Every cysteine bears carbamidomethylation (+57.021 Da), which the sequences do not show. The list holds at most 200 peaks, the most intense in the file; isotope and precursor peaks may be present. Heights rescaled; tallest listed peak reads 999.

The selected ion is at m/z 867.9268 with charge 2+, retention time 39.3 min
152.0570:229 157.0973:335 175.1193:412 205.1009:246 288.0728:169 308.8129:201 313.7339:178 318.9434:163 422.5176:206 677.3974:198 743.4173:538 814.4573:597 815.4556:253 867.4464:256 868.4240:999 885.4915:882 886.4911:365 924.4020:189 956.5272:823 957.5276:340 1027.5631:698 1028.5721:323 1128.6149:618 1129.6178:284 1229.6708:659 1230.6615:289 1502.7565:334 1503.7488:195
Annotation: int GV (157.0973), y(1) (175.1193), a(2) (205.1009), y(7) (743.4173), y(8) (814.4573), y(8) isotope (815.4556), y(9) (885.4915), y(9) isotope (886.4911), y(10) (956.5272), y(10) isotope (957.5276), y(11) (1027.5631), y(11) isotope (1028.5721), y(12) (1128.6149), y(12) isotope (1129.6178), y(13) (1229.6708), y(16) (1502.7565), y(16) isotope (1503.7488)
Match: TMGSETTAAAAGQQGVVR
Certainty: confident, 99%
PTMs: none; Error: +1.4 ppm; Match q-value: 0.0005; Protein match: Phosphoenolpyruvate carboxykinase [GTP] (pckG, Q1LHC7); Protein positions: 452-469; Precursor neutral mass: 1733.839 Da; Cleavage: one end was not made by the enzyme; Residues whose order the peaks leave open: T1-M2, G3-E5, G12-V17

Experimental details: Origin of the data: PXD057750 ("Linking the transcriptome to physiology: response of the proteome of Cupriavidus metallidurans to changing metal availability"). The sample was taken from Cupriavidus metallidurans CH34. Conditions of this sample: medium: Tris-buffered mineral salt medium with sodium gluconate. Cleaved with trypsin. Which instrument and fragmentation? Orbitrap Exploris 480 and HCD.